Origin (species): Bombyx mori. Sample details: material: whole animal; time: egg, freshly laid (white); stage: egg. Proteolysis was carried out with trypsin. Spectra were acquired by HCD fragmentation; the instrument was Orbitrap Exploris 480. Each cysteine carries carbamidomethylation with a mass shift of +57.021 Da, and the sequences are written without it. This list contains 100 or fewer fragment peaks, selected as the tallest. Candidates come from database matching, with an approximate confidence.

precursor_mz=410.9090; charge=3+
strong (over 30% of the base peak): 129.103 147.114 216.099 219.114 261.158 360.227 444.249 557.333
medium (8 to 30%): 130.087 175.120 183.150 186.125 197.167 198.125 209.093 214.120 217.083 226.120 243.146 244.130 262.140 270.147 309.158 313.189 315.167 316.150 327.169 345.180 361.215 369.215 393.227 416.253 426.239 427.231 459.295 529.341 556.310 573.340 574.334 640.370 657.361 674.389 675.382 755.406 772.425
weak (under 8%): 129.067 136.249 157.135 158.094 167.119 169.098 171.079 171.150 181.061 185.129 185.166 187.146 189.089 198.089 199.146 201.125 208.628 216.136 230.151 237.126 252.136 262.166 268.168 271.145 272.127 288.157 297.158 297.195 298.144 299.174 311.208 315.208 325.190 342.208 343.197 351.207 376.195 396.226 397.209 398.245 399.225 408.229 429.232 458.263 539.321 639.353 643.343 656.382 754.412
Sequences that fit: {"KSEVITNVVNK": "99%"}
Modified residues: none | Molecular formula: C53H95N15O18 | Theoretical neutral mass: 1229.6980 Da | Precursor error: +5.9 ppm | Neutral mass: 1229.705 Da | Stretches of unproven order: K1-S2
What each peak is:
129.10 → y1-H2O
130.09 → y1-NH3
147.11 → y1
171.15 → internal VV-CO
186.13 → internal NV-CO
189.09 → internal SE-CO
198.09 → internal TN-H2O
198.13 → b2-H2O
199.15 → internal VV
214.12 → internal NV
216.10 → internal TN
216.14 → b2
217.08 → internal SE
230.15 → y4^2
243.15 → y2-H2O
244.13 → y2-NH3
261.16 → y2
297.16 → internal TNV-H2O
313.19 → internal NVV
315.17 → internal TNV
327.17 → b3-H2O
342.21 → internal EVI
343.20 → y3-NH3
345.18 → b3
360.23 → y3
416.25 → a4
426.24 → b4-H2O
427.23 → internal NVVN
444.25 → b4
459.30 → y4
529.34 → a5
539.32 → b5-H2O
556.31 → y5-NH3
557.33 → b5
573.34 → y5
640.37 → b6-H2O
656.38 → y6-H2O
657.36 → y6-NH3
674.39 → y6
754.41 → b7-H2O
755.41 → b7-NH3
772.43 → b7